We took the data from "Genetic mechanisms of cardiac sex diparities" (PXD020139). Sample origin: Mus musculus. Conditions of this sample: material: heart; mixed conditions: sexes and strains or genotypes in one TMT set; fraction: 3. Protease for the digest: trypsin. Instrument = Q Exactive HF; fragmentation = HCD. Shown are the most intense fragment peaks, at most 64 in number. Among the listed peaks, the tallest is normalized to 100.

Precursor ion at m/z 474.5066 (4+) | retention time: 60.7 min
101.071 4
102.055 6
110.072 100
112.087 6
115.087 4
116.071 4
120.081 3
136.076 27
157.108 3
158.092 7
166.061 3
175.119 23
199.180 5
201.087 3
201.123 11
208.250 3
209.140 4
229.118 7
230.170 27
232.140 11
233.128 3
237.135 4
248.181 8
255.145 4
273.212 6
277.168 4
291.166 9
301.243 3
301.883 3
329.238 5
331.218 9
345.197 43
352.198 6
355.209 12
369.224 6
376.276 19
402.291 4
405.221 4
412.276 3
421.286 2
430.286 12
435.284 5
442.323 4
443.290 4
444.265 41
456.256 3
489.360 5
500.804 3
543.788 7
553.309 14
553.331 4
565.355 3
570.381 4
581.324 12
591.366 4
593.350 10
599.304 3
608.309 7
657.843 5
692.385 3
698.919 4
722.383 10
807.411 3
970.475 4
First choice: [+229.1629]-N[+0.9840]VHVEVYDRPSPPR
Certainty: confident
Competing matches: none found
Formula: C81[13C]4H132N23[15N]O25 | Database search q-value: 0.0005 | Protein: Titin (Ttn, A2ASS6) | Organism: Mus musculus
Assigned peaks: immonium E = 102.055, immonium H = 110.072, immonium R-NH3 = 112.087, immonium Y = 136.076, y1-H2O+ = 157.108, y1-NH3+ = 158.092, y1+ = 175.119, VE-CO internal = 201.123, VH-CO internal = 209.140, VE internal = 229.118, intact tag = 230.170, VH internal = 237.135, y2-NH3+ = 255.145, b3++ = 291.166, b1+ = 345.197, y3-NH3+ = 352.198, y6++ = 355.209, y3+ = 369.224, b5++ = 405.221, b2+ = 444.265, y4+ = 456.256, y9++ = 543.788, y5+ = 553.309, a3+ = 553.331, b3+ = 581.324, y10-H2O++ = 599.304, y10++ = 608.309, y11++ = 657.843, y6-NH3+ = 692.385, y7-NH3+ = 807.411, y8-NH3+ = 970.475